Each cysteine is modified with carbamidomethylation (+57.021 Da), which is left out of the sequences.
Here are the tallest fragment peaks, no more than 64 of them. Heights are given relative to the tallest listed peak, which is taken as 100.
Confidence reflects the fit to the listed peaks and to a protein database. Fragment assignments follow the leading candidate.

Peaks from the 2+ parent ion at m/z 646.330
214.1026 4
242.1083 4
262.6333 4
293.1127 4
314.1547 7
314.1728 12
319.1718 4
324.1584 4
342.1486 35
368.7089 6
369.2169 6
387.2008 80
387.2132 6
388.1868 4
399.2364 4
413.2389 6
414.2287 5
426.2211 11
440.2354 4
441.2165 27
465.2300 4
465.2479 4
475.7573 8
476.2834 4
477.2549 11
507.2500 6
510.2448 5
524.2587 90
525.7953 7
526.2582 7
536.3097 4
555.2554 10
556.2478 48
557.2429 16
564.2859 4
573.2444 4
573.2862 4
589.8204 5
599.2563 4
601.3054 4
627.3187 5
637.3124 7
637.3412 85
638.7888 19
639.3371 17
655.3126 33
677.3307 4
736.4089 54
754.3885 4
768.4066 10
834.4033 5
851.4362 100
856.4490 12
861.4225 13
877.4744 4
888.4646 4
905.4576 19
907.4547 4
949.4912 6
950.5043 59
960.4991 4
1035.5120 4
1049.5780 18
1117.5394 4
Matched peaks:
387.20: y3 +PDR
524.26: y4 +H
637.34: y5 +I
319.17: y5^2
736.41: y6 +V
368.71: y6^2
851.44: y7 +D
426.22: y7^2
950.50: y8 +V
475.76: y8^2
1049.58: y9 +V
342.15: b3 +[Gln->pyro-Glu]-QMV
441.22: b4 +V
556.25: b5 +D
655.31: b6 +V
768.41: b7 +I
905.46: b8 +H
1117.54: b10 +PD
834.40: y7-NH3
314.15: a3
627.32: a6
314.17: int. VVD
413.24: int. VVDV
465.25: int. DVIH
Match: [Gln->pyro-Glu]-QMVVDVIHPDR 0.99
Chemical formula: C56H90N16O17S | Intensity explained: 75% | Bonds covered: 8 of 10 | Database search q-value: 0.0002

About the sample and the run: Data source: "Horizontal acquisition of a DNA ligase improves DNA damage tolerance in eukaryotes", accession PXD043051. Taxon: Adineta vaga. Sample conditions: material: whole animal soluble protein extract. Cleaved with trypsin. Data were collected on timsTOF Pro.